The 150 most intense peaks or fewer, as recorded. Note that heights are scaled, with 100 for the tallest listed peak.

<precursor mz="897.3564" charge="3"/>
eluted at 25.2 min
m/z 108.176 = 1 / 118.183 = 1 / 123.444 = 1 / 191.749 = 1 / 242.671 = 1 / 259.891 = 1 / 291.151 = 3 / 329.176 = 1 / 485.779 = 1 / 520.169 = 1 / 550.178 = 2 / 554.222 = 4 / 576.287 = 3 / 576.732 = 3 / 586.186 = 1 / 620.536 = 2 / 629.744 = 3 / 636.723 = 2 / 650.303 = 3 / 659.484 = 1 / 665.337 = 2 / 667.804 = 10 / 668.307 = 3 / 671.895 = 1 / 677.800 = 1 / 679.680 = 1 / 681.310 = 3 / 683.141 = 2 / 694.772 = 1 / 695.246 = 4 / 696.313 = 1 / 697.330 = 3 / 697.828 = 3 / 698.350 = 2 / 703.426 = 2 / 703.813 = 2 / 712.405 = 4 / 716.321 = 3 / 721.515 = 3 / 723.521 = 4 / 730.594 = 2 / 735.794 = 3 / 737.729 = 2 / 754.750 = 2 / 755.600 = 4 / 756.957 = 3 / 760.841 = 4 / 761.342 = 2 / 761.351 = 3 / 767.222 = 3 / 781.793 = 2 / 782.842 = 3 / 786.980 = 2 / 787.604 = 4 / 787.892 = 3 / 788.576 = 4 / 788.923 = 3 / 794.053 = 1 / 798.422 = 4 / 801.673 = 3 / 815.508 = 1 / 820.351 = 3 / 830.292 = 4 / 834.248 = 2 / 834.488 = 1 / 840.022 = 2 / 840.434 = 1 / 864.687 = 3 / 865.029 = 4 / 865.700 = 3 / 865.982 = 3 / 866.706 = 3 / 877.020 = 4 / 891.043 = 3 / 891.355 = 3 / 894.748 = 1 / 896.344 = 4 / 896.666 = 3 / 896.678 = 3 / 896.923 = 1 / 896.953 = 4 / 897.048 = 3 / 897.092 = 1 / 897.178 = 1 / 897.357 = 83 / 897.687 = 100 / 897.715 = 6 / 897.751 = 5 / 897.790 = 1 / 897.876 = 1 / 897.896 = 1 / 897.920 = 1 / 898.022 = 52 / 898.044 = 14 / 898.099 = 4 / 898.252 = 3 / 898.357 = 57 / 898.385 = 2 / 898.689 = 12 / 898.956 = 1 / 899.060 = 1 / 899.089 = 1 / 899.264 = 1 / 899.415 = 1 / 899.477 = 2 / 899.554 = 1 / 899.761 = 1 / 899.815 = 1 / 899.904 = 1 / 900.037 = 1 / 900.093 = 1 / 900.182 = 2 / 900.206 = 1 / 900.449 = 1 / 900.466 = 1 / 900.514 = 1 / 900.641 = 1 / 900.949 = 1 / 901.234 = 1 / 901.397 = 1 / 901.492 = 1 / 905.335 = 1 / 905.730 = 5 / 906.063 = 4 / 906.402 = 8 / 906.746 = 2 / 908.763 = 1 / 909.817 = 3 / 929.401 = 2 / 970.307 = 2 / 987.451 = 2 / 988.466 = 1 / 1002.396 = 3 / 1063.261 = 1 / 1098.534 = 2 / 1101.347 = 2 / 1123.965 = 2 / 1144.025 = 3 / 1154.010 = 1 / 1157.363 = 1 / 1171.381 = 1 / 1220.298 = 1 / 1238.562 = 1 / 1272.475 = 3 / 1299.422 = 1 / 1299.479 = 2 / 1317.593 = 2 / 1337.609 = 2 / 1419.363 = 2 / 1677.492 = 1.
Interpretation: DGDEKT(+79.97)DEEAEGPYSDNEMLTHK
Match confidence: 90%
Lower-ranked matches: -
Mods: phosphorylation on T6
Elemental formula: C106H161N28O50PS
Order not shown by the fragments: D1-E8, P13-S15, N17-H22
Peak annotations: 550.178 b9^2, 629.744 b12-H3PO4^2, 667.804 y11^2, 668.307 y11^2 iso1, 696.313 y12^2, 760.841 y13^2, 761.342 y13^2 iso1, 864.687 precursor-H3PO4^3, 865.029 precursor-H3PO4^3 iso1, 891.355 precursor-H2O^3, 897.357 precursor^3, 897.687 precursor^3 iso1, 909.817 b16^2, 970.307 b8, 987.451 y8, 1272.475 b22^2, 1299.422 b11, 1317.593 y11-NH3

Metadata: Sample: Homo sapiens. The sample: strain: HEK293T; material: cell lysate; extract: TiO2 phosphopeptide enrichment. For digestion, trypsin was used.